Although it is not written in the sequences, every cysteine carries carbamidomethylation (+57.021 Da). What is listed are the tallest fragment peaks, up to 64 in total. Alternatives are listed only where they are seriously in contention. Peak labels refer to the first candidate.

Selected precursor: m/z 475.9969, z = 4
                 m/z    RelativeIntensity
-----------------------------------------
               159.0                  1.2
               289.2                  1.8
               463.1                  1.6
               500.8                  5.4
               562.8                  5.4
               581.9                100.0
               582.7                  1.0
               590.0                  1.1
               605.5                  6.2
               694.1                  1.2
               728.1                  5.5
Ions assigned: y2 289.2, y12 3+ 500.8, y13 3+ 562.8, y14 3+ 581.9, y15 3+ 605.5
What it could be:
- SAGWIAHILEQYKDNR [probable]
Molecular formula: C85H129N25O25
Precursor mass error: -0.3 ppm
Share of listed intensity explained: 91%
Organism: Staphylococcus aureus

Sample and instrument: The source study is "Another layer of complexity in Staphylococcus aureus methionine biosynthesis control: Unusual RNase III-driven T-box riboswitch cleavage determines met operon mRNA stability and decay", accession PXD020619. The origin of the sample is Staphylococcus aureus subsp. aureus str. Newman. Recorded for this sample: strain: Newman; material: cells; medium: chemically defined medium without methionine; treatment: methionine addition after methionine deprivation; dose: 10 mM methionine. Digestion protease: trypsin. Low-resolution MS/MS; allow 0.5 m/z on fragment masses.